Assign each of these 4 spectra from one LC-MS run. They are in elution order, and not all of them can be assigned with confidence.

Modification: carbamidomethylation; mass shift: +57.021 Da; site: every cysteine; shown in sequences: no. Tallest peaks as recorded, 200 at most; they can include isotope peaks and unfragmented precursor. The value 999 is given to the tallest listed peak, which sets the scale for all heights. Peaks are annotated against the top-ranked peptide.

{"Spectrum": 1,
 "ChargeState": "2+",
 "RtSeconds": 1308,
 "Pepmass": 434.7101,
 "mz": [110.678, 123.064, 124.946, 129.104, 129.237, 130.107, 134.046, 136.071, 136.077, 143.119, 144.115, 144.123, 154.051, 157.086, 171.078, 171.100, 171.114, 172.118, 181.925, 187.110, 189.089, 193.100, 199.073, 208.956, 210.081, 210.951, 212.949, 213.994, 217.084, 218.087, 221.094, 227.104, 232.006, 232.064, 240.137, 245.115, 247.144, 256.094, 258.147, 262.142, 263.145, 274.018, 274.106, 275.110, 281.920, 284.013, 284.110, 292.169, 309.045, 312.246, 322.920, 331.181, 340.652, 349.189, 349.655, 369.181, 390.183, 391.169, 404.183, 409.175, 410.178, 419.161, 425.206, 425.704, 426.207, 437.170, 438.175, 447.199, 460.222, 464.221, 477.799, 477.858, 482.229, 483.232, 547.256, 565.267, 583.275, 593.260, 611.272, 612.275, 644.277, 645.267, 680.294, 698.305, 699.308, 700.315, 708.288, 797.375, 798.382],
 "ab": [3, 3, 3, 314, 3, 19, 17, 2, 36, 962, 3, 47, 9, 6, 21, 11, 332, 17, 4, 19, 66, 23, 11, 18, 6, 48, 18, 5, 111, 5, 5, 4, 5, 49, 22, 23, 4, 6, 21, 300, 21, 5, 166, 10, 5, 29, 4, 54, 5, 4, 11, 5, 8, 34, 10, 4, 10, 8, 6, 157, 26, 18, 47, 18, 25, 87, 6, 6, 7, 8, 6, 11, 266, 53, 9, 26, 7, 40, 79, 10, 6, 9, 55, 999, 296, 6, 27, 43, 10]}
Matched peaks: 134.046 y1, 136.077 immonium Y, 143.119 a2, 144.123 a2 isotope, 171.114 b2, 172.118 b2 isotope, 187.110 internal-VS, 189.089 internal-SE-CO, 193.100 internal-GY-CO, 199.073 internal-SE-H2O, 217.084 internal-SE, 218.087 internal-SE isotope, 221.094 internal-GY, 240.137 b3-H2O, 245.115 y2-NH3, 256.094 internal-SEG-H2O, 258.147 b3, 262.142 y2, 263.145 y2 isotope, 274.106 internal-SEG, 275.110 internal-SEG isotope, 292.169 internal-YK, 340.652 y6-H2O^2, 349.189 internal-GYK, 349.655 y6^2, 369.181 b4-H2O, 390.183 y7-H2O^2, 425.206 y3, 426.207 y3 isotope, 437.170 internal-SEGY, 438.175 internal-SEGY isotope, 464.221 y4-H2O, 482.229 y4, 483.232 y4 isotope, 593.260 y5-H2O, 611.272 y5, 612.275 y5 isotope, 680.294 y6-H2O, 698.305 y6, 699.308 y6 isotope, 700.315 y6 2nd isotope, 797.375 y7, 798.382 y7 isotope
Rank 1: AVSEGYKD
Chance of being right: 99%
Alternatives: none close

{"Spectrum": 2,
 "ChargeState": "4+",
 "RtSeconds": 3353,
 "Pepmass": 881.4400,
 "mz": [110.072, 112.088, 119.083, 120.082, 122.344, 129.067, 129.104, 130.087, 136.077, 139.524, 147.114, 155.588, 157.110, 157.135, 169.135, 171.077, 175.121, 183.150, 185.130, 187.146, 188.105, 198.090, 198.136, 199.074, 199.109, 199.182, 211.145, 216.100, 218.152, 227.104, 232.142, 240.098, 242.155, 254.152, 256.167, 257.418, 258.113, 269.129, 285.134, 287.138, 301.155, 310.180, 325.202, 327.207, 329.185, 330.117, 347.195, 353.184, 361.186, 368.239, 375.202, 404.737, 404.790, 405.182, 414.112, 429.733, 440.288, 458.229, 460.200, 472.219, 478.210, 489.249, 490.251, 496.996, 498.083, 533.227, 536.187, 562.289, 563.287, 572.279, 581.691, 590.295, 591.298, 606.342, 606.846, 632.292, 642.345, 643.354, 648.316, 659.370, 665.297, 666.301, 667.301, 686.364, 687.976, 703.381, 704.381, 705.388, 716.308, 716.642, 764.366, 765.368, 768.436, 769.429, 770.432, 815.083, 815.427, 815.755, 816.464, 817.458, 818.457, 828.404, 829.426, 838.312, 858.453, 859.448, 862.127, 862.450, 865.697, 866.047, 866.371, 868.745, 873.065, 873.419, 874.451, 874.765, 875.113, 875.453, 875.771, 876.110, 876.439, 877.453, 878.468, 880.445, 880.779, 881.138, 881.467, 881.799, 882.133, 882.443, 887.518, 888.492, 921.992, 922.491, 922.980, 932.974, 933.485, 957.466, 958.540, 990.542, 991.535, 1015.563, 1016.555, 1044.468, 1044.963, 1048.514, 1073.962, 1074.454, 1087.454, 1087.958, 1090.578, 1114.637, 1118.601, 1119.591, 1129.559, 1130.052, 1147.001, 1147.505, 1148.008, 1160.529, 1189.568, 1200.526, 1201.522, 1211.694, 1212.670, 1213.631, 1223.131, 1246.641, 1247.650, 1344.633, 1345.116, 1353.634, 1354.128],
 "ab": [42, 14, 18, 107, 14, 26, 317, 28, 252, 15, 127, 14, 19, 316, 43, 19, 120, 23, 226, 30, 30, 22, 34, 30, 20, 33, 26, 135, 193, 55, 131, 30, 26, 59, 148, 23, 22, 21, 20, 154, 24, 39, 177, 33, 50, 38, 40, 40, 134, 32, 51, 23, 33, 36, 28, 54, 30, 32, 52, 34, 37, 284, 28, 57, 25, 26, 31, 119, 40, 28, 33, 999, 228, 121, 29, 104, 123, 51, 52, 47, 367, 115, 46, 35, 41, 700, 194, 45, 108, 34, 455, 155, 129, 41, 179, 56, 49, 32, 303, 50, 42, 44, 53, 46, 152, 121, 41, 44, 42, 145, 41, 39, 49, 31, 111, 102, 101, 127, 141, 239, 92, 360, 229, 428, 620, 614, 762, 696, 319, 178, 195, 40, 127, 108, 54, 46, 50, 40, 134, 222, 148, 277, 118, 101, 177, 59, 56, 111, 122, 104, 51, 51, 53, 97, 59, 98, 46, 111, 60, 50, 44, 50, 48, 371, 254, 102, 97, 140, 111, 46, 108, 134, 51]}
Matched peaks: 110.072 immonium H, 112.088 immonium R-NH3, 120.082 immonium F, 136.077 immonium Y, 157.110 y1-H2O, 175.121 y1, 232.142 y2, 254.152 internal-PVG, 256.167 internal-AAL, 287.138 y5-NH3^2, 329.185 internal-EAK, 361.186 y3, 472.219 y4-NH3, 489.249 y4, 490.251 y4 isotope, 572.279 y5-H2O, 590.295 y5, 591.298 y5 isotope, 606.342 y12^2, 606.846 y12^2 isotope, 632.292 internal-PYSHF, 703.381 y6, 704.381 y6 isotope, 705.388 y6 2nd isotope, 816.464 y7, 921.992 y17^2, 922.491 y17^2 isotope, 958.540 y9, 1015.563 y10, 1114.637 y11, 1211.694 y12
Rank 1: [Acetyl]-LLVCSQEAKKSAYCPYSHFPVGAALLTQEGR
Chance of being right: 90%
Alternatives: none close

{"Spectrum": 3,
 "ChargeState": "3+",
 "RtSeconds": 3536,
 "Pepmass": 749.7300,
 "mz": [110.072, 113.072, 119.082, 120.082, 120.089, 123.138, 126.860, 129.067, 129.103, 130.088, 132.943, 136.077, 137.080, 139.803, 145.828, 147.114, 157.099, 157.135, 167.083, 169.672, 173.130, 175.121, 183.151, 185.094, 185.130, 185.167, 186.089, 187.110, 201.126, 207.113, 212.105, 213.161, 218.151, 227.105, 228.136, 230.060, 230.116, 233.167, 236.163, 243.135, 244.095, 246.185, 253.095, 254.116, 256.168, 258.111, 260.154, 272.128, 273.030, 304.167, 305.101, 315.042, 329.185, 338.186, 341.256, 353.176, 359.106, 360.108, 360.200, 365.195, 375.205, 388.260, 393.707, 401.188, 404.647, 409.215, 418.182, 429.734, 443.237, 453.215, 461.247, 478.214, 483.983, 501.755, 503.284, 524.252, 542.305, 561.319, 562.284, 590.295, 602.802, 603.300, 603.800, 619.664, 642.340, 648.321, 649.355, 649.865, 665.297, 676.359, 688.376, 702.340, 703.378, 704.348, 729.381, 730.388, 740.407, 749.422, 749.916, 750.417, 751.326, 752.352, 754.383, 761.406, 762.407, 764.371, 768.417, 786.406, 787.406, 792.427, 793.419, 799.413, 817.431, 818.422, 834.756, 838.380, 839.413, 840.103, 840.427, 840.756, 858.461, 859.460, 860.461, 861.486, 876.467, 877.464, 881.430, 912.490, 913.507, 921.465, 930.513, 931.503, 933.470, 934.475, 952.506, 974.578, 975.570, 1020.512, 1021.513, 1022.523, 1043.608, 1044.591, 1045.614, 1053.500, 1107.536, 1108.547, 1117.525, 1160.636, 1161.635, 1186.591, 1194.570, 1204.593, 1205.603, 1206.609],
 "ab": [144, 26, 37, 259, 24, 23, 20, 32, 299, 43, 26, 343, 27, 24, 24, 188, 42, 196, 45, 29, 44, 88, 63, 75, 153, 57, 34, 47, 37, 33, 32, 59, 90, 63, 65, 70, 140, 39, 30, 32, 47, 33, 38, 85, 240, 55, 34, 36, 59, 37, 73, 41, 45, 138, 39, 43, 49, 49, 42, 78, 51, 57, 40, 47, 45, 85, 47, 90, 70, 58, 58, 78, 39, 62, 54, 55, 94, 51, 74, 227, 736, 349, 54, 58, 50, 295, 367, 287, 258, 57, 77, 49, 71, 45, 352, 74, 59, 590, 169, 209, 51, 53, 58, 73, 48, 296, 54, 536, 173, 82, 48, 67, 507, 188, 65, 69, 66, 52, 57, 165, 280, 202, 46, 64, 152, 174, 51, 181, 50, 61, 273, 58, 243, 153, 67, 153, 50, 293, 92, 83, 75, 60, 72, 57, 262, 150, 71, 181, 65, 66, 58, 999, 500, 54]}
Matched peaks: 120.082 immonium F, 129.103 y1-H2O, 130.088 y1-NH3, 147.114 y1, 185.167 a2, 213.161 b2, 254.116 internal-PSS-H2O, 272.128 internal-PSS, 329.185 internal-TVQ, 360.200 b3, 365.195 y6^2, 388.260 y3, 393.707 y7^2, 443.237 b4-H2O, 461.247 b4, 501.755 y9-H2O^2, 503.284 y4, 542.305 b5-H2O, 602.802 y11^2, 603.300 y11^2 isotope, 603.800 y11^2 2nd isotope, 688.376 b6, 729.381 y6, 730.388 y6 isotope, 786.406 y7, 787.406 y7 isotope, 799.413 b7-H2O, 817.431 b7, 912.490 b8-H2O, 930.513 b8, 933.470 y8, 934.475 y8 isotope, 1020.512 y9, 1021.513 y9 isotope, 1022.523 y9 2nd isotope, 1043.608 b9, 1107.536 y10, 1108.547 y10 isotope, 1186.591 y11-H2O, 1204.593 y11, 1205.603 y11 isotope, 1206.609 y11 2nd isotope
Rank 1: IVM[Oxidation]TVQELLPSSFGPEDLQK
Chance of being right: 99%
Alternatives: none close

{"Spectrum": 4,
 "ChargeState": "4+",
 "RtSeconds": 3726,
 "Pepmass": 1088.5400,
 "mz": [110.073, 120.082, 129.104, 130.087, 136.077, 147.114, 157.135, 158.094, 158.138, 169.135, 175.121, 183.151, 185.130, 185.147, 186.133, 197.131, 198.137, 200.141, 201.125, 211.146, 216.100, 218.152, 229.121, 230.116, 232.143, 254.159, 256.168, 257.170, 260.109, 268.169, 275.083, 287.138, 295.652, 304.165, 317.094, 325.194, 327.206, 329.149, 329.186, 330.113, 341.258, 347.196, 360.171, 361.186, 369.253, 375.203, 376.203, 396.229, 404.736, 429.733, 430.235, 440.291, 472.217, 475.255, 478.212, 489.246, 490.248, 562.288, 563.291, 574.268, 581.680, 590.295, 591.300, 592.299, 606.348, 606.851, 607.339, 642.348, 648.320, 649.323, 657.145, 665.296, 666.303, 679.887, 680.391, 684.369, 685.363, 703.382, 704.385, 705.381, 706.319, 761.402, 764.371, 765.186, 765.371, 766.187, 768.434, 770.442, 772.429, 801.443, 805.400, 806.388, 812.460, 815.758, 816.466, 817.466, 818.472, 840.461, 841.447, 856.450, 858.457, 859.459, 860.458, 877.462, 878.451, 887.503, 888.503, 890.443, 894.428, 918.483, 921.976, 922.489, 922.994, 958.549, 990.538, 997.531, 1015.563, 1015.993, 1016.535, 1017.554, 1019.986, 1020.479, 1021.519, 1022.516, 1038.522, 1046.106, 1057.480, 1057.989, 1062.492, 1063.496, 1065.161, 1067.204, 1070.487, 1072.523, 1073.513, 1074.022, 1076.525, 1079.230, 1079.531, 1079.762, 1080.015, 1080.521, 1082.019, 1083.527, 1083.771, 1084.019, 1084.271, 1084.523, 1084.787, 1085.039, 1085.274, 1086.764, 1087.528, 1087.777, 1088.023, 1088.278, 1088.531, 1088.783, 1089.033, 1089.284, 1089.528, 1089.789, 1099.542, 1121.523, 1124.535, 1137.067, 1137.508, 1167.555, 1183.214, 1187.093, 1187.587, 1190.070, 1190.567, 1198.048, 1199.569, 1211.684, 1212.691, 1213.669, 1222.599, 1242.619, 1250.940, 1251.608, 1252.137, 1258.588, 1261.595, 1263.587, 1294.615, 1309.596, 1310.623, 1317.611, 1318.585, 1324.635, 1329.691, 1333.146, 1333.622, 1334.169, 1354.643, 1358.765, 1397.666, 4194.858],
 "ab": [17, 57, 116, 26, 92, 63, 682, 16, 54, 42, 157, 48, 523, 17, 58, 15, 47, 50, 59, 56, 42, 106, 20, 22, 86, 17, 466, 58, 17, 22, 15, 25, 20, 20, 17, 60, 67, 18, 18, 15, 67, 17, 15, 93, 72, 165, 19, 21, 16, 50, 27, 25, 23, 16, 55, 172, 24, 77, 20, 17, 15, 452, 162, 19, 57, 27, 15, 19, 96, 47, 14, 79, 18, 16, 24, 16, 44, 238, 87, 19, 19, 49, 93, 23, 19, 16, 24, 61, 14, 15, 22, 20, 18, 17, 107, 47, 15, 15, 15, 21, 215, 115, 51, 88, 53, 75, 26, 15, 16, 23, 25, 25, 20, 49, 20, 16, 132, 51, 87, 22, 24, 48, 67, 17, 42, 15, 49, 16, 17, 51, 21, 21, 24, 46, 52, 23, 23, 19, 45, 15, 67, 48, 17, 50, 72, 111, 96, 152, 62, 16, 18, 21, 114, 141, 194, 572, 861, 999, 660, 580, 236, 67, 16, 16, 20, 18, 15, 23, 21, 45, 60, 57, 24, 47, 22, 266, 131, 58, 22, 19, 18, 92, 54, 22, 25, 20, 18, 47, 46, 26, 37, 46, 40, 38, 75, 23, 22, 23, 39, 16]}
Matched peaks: 110.073 immonium H, 120.082 immonium F, 136.077 immonium Y, 158.094 y1-NH3, 175.121 y1, 232.143 y2, 256.168 internal-AAL, 257.170 internal-AAL isotope, 287.138 y5-NH3^2, 295.652 y5^2, 327.206 a3, 329.149 internal-QEA, 329.186 internal-EAK, 361.186 y3, 369.253 internal-AALL, 396.229 internal-PVGAA, 472.217 y4-NH3, 489.246 y4, 490.248 y4 isotope, 590.295 y5, 591.300 y5 isotope, 592.299 y5 2nd isotope, 606.348 y12^2, 606.851 y12^2 isotope, 679.887 y13^2, 680.391 y13^2 isotope, 685.363 y6-H2O, 703.382 y6, 704.385 y6 isotope, 816.466 y7, 817.466 y7 isotope, 818.472 y7 2nd isotope, 887.503 y8, 888.503 y8 isotope, 921.976 y17^2, 958.549 y9, 1015.563 y10, 1083.527 y19^2, 1085.039 b19-NH3^2, 1211.684 y12, 1212.691 y12 isotope, 1358.765 y13
Rank 1: KPECVQQ[Deamidated]LLVCSQEAKKSAYCPYSHFPVGAALLTQEGR
Chance of being right: 25%
Alternatives: KPECVQ[Deamidated]QLLVCSQEAKKSAYCPYSHFPVGAALLTQEGR (prob. 25%); KPECVQQLLVCSQEAKKSAYCPYSHFPVGAALLTQEGR with an M+1 precursor (prob. 25%); KPECVQQLLVCSQ[Deamidated]EAKKSAYCPYSHFPVGAALLTQEGR (prob. 15%)

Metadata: Species: Homo sapiens. Precursors were fragmented using HCD.